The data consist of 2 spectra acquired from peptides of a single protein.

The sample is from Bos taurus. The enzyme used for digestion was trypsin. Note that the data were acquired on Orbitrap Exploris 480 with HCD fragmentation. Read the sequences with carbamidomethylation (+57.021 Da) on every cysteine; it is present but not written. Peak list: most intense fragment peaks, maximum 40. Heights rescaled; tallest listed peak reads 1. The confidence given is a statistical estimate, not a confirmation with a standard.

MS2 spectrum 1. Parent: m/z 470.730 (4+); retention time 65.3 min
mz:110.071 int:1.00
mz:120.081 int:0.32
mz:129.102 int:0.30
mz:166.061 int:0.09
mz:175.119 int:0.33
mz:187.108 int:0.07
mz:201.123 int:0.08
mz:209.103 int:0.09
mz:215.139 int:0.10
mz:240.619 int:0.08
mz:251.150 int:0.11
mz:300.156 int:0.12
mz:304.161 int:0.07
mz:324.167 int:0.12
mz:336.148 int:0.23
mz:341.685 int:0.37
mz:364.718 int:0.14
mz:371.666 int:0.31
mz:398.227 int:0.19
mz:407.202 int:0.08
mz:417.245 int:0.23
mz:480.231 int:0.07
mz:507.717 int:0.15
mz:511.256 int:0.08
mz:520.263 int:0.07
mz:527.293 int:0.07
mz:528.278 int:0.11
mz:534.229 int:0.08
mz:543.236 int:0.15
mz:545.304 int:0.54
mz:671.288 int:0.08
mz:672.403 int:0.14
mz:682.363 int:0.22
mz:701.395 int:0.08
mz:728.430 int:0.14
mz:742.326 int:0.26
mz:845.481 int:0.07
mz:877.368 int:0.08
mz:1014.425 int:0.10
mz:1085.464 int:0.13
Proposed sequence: AHRDFDVEDLHQLER
Certainty: confident
Assigned peaks: 110.071 = imm H | 120.081 = imm F | 175.119 = y1 | 209.103 = b2 | 240.619 = b4 2+ | 251.150 = int(LH) | 304.161 = y2 | 341.685 = y5 2+ | 371.666 = b6 2+ | 398.227 = y6 2+ | 417.245 = y3 | 480.231 = b4 | 511.256 = y8-H2O 2+ | 520.263 = y8 2+ | 527.293 = y4-H2O | 528.278 = y4-NH3 | 534.229 = b9-H2O 2+ | 543.236 = b9 2+ | 545.304 = y4 | 682.363 = y5 | 742.326 = b6 | 1085.464 = b9

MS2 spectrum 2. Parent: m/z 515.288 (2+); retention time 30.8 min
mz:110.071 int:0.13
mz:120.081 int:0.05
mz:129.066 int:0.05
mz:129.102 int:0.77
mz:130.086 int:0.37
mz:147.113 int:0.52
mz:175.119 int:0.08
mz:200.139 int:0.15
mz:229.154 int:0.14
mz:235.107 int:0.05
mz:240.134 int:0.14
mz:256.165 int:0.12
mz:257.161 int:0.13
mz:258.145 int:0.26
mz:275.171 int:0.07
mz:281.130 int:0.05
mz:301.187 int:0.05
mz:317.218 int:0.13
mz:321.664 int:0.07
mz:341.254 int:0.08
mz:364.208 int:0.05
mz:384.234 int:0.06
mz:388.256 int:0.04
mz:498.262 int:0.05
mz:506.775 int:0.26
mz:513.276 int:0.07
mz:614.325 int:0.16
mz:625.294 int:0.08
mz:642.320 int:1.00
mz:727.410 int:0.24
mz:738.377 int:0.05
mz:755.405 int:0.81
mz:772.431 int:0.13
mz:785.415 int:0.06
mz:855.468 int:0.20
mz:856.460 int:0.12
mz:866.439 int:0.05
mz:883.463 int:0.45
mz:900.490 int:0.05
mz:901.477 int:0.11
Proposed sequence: NLREELQK
Certainty: confident
Assigned peaks: 129.102 = y1-H2O | 130.086 = y1-NH3 | 147.113 = y1 | 200.139 = a2 | 257.161 = y2-H2O | 258.145 = y2-NH3 | 275.171 = y2 | 321.664 = b5 2+ | 384.234 = b3 | 388.256 = y3 | 506.775 = precursor-NH3 2+ | 513.276 = b4 | 614.325 = a5 | 625.294 = b5-NH3 | 642.320 = b5 | 727.410 = a6 | 738.377 = b6-NH3 | 755.405 = b6 | 785.415 = y6-NH3 | 855.468 = a7 | 866.439 = b7-NH3 | 883.463 = b7

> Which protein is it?
Regulator of G-protein signaling 9-binding protein (RGS9BP, Q8MJG0).

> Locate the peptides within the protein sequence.
NLREELQK (35-42), AHRDFDVEDLHQLER (138-152).

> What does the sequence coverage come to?
23 out of 237 residues (10%).